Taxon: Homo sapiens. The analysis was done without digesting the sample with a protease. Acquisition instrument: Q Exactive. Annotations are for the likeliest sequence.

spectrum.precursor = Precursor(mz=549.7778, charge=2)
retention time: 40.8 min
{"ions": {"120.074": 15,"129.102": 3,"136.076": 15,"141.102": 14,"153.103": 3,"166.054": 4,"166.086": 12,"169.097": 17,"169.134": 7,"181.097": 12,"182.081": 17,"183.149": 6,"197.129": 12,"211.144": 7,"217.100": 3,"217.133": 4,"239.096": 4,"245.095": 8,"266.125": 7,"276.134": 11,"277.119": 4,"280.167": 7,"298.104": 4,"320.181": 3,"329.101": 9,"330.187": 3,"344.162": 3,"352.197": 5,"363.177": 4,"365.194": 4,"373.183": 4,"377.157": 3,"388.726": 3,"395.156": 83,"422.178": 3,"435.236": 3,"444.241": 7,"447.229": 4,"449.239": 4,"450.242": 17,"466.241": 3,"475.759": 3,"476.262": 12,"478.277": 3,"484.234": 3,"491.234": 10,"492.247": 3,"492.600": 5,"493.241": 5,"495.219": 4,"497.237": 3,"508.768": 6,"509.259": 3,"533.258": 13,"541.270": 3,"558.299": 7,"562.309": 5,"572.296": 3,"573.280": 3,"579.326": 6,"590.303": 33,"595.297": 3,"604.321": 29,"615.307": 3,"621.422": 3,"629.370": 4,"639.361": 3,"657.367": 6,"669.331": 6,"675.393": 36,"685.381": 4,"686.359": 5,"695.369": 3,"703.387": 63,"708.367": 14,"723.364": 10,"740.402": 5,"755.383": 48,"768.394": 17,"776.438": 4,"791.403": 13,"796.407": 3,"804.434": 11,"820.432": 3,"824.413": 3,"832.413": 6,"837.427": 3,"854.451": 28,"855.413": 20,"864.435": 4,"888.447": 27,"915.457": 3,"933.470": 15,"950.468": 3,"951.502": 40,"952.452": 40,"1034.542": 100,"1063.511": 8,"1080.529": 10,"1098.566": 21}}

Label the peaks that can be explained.
y1 166.09 | y6 755.38 | y7 854.45 | y8 951.50 | b2 245.10 | b3 344.16 | b7 832.41 | b8 933.47 | y7-NH3 837.43 | b2-CH4SO 181.10 | b3-CH4SO 280.17 | b8-H2O 915.46 | a2 217.10

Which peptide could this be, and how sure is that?
M(+15.99)PVGRFQTF
ID confidence: very strong, 98%
Other possibilities: none
Probable second peptide in the scan: FPM(+15.99)EIRQY/2 at m/z 550.27, with y1 182.08 | y3 466.24 | y4 579.33 | y5 708.37 | y7 952.45